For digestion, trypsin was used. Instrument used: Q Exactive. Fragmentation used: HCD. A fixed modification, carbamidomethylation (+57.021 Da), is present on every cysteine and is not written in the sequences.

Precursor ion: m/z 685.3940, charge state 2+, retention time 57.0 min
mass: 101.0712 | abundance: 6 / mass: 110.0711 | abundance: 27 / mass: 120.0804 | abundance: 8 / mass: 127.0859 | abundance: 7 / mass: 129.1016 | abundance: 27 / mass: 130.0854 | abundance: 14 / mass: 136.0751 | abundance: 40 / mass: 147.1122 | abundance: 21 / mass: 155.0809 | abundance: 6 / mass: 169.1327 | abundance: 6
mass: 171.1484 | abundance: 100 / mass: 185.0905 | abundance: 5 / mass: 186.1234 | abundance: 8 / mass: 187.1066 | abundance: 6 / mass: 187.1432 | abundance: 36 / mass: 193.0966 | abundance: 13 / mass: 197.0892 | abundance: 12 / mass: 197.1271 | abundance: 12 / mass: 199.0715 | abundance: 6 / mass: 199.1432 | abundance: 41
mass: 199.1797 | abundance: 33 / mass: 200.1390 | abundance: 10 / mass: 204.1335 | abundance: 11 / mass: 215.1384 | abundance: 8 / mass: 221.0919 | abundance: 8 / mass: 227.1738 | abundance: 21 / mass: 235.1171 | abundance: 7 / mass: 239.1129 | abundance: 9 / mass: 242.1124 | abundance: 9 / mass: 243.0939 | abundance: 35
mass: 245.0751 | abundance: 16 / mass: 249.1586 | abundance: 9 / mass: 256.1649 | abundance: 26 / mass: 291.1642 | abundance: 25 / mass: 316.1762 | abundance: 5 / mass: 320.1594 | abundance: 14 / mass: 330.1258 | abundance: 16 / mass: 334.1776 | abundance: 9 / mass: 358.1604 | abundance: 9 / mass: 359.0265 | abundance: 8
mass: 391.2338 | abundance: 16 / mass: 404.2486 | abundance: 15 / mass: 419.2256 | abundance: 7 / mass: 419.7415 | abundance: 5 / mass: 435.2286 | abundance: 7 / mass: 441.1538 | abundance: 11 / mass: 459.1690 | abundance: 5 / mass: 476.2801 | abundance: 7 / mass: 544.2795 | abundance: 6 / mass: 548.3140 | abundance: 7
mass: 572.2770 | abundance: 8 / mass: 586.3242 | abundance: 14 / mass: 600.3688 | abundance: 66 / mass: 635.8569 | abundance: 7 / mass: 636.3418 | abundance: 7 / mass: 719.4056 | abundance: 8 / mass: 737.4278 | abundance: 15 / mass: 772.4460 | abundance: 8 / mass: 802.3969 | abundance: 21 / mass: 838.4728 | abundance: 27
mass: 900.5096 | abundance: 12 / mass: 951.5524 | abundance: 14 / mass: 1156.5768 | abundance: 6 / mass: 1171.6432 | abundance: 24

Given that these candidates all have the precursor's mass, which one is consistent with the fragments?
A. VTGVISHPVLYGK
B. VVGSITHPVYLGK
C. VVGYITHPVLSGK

C, namely VVGYITHPVLSGK. Matched b and y ions: 4 for A, 7 for B and 16 for C.

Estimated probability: 99%
Labelled peaks: y1 +K (147.1122) | y2 +G (204.1335) | y3 +S (291.1642) | y4 +L (404.2486) | y6 +PV (600.3688) | y7 +H (737.4278) | y8 +T (838.4728) | y8^2+ (419.7415) | y9 +I (951.5524) | y9^2+ (476.2801) | y11 +GY (1171.6432) | y11^2+ (586.3242) | y12^2+ +V (635.8569) | b2 +VV (199.1432) | b3 +G (256.1649) | b4 +Y (419.2256) | y1-H2O (129.1016) | y1-NH3 (130.0854) | y2-H2O (186.1234) | y2-NH3 (187.1066) | a2 (171.1484) | a4 (391.2338) | PV-CO internal (169.1327) | IT-CO internal (187.1432) | GY-CO internal (193.0966) | PV internal (197.1271) | IT internal (215.1384) | GY internal (221.0919) | HP internal (235.1171) | TH internal (239.1129) | VGY internal (320.1594) | immonium H (110.0711) | immonium Y (136.0751)